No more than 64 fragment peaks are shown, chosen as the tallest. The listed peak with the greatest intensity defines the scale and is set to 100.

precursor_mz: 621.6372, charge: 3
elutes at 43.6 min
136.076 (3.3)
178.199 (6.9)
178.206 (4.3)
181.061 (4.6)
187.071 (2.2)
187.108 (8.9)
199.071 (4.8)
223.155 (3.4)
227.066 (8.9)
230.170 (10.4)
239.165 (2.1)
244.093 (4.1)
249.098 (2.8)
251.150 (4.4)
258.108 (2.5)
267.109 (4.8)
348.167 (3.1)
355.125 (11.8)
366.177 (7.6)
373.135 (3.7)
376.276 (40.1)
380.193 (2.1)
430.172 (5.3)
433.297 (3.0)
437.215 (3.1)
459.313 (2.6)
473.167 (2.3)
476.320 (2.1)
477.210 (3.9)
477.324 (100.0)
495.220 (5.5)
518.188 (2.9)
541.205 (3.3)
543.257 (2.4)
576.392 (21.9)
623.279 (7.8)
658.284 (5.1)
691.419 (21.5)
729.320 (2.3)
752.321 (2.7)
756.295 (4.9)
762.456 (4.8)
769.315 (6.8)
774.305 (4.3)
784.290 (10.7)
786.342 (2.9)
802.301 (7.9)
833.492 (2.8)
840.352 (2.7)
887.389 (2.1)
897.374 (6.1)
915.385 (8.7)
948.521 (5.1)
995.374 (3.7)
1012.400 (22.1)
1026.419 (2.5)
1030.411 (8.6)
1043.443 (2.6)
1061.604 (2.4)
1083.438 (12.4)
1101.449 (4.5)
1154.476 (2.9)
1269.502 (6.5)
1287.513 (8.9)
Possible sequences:
1. EDQYEHLDAADVTK(tmt), probability 99%
Mods: a TMT 6/10/11-plex tag on K14 | Formula: C77[13C]4H124N19[15N]O30 | Monoisotopic mass: 1861.8897 Da | Precursor error: +0.1 ppm | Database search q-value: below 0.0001 | Source protein: Heat shock 70 kDa protein 4 (Hspa4, Q61316) | Position in protein: 721-734 | Taxon: Mus musculus | Measured neutral mass: 1861.890 Da | Order not fixed by the main ion series: E1-Q3, Y4-H6
Labelled peaks: 136.08 -> imm(Y), 187.07 -> internal DA, 223.16 -> internal HL-CO, 227.07 -> b2-H2O, 230.17 -> whole tag, 239.17 -> y2^2, 244.09 -> internal DQ, 249.10 -> internal EH-H2O, 251.15 -> internal HL, 258.11 -> internal DAA, 267.11 -> internal EH, 355.13 -> b3-H2O, 366.18 -> internal HLD, 373.14 -> b3, 376.28 -> y1, 380.19 -> internal EHL, 430.17 -> internal YEH, 437.22 -> internal HLDA, 459.31 -> y2-H2O, 477.32 -> y2, 495.22 -> internal EHLD, 518.19 -> b4-H2O, 543.26 -> internal YEHL, 576.39 -> y3, 691.42 -> y4, 762.46 -> y5, 774.31 -> a6, 784.29 -> b6-H2O, 802.30 -> b6, 833.49 -> y6, 887.39 -> a7, 897.37 -> b7-H2O, 915.39 -> b7, 948.52 -> y7, 1012.40 -> b8-H2O, 1030.41 -> b8, 1061.60 -> y8, 1083.44 -> b9-H2O, 1101.45 -> b9, 1154.48 -> b10-H2O, 1269.50 -> b11-H2O, 1287.51 -> b11

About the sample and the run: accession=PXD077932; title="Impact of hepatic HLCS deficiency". The sample was sourced from Mus musculus. Sample details: run type: fraction series; material: liver; genotype: Hlcs floxed; time: 24 h fasted; tmt mix: eGFP-injected control and iCre-injected Hlcs liver knockout; fraction: 16. Proteins were digested with trypsin. Data were collected with HCD fragmentation on Orbitrap Fusion Lumos.